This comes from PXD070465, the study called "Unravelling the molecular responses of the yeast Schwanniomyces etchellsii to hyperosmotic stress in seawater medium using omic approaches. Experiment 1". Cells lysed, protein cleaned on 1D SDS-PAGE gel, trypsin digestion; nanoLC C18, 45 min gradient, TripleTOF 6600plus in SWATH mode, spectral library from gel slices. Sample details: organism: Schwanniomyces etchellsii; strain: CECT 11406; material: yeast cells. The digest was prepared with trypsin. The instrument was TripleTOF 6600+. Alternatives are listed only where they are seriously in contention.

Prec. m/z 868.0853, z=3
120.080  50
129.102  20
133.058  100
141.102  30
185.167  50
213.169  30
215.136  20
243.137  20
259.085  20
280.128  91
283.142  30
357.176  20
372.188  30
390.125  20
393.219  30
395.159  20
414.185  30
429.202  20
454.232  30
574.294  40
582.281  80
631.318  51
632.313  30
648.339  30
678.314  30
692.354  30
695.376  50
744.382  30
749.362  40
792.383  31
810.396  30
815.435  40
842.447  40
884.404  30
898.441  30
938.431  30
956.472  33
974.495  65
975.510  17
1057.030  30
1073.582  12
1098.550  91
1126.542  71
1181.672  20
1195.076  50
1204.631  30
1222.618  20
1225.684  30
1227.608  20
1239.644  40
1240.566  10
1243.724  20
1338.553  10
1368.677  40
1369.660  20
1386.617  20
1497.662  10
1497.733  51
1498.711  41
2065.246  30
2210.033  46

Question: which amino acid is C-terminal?
Asparagine (N).

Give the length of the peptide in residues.
A total of 22 residues.

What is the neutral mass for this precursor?
A neutral mass of 2601.234 Da follows from (m/z − 1.00728) × 3.

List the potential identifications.
* EIEKFYSTQIEEMPANIGELFN (prob. 0.99)

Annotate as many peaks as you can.
y1 +N (133.06); y2 +F (280.13); y3 +L (393.22); y6 +IGE (692.35); y9 +PAN (974.50); b2 +EI (243.14); b6 (810.40); b9 +STQ (1126.54); b10 +I (1239.64); b11 +E (1368.68); b12 +E (1497.73); b12^2 (749.36); b19 (2210.03); y9-H2O (956.47); b6-H2O (792.38); b10-NH3 (1222.62); a2 (215.14); a9 (1098.55); internal PAN (283.14); imm F (120.08)

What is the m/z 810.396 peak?
The ion observed at m/z 810.396 is b6. It represents the first 6 residues (EIEKFY), charge 1+.